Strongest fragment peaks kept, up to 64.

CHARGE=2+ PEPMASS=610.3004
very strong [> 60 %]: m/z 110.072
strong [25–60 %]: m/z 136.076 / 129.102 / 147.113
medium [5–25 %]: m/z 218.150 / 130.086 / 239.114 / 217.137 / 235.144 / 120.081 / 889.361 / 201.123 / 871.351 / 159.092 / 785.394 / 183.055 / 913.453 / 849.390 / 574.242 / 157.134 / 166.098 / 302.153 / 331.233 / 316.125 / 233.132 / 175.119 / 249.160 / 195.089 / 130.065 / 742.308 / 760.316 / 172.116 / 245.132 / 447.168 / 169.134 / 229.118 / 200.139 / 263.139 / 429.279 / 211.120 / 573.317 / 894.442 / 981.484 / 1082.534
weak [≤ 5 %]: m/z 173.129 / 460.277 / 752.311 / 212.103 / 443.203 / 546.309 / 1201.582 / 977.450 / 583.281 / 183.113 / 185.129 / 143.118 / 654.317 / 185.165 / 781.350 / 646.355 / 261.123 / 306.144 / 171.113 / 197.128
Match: HTGFMWEIAK - 99%
PTMs: none
Theoretical neutral mass: 1218.5856 Da
Precursor mass error: +0.6 ppm
Order not fixed by the main ion series: G3-F4
Identified fragments:
147.11,y1
218.15,y2
331.23,y3
460.28,y4
646.36,y5
981.48,y8
1082.53,y9
239.11,b2
443.20,b4
574.24,b5
760.32,b6
889.36,b7
129.10,y1-18
130.09,y1-17
200.14,y2-18
201.12,y2-17
742.31,b6-18
871.35,b7-18
211.12,a2
157.13,IA-28 internal
185.13,IA internal
306.14,TGF internal
447.17,MWE internal
110.07,immonium H
120.08,immonium F
159.09,immonium W

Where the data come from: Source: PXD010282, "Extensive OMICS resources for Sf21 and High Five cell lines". Species in the dataset: Spodoptera frugiperda and Trichoplusia ni. Conditions of this sample: strain: Sf21; material: cells; extract: tryptic peptides, high pH reversed-phase prefractionated; method: MaxQuant Andromeda peak list, HCD FTMS. Digestion was done with trypsin. Processing: isotope clusters collapsed and converted to charge 1; other peaks left as measured.